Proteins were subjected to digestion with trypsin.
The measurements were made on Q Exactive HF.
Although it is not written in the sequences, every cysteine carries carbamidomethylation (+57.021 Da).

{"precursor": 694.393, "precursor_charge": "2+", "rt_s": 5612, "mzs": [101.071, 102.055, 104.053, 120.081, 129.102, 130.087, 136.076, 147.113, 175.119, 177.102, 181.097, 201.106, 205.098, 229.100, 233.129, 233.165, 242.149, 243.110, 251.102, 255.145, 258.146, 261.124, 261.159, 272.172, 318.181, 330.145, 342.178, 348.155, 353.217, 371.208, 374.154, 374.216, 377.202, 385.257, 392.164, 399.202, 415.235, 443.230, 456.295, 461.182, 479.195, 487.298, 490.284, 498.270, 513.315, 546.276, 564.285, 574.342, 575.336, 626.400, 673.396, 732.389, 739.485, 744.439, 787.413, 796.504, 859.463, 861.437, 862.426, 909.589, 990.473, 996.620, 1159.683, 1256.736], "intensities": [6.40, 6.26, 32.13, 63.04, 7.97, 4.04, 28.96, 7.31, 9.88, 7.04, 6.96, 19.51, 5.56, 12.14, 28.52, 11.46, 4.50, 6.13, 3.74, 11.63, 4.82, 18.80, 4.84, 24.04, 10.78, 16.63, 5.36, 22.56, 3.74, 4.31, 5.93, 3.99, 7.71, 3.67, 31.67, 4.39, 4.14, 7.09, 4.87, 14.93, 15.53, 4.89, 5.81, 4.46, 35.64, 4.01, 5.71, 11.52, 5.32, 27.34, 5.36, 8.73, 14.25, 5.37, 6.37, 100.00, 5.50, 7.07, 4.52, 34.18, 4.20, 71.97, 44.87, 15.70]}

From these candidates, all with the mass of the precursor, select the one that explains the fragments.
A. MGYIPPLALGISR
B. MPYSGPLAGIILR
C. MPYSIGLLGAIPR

C, that is, MPYSIGLLGAIPR.

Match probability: 99%
Fragment matches:
imm(M) 104.053
imm(Y) 136.076
y1 175.119
a2 201.106
b2 229.100
PY-CO internal 233.129
LGA internal 242.149
YS internal 251.102
y2-NH3 255.145
SIG internal 258.146
PY internal 261.124
y2 272.172
PYS-H2O internal 330.145
PYS internal 348.155
b3-H2O 374.154
y3 385.257
b3 392.164
y4 456.295
b4-H2O 461.182
b4 479.195
y5 513.315
y6 626.400
y7 739.485
y8 796.504
y9 909.589
y10 996.620
y11 1159.683
y12 1256.736
Looks chimeric with: LFGAPPGFVGFEEGGQLTEK (3+, m/z 694.02): y1 147.113, b2 261.159, b3 318.181, y3 377.202, y4 490.284, y7 732.389, b8 787.413, y8 861.437, y9 990.473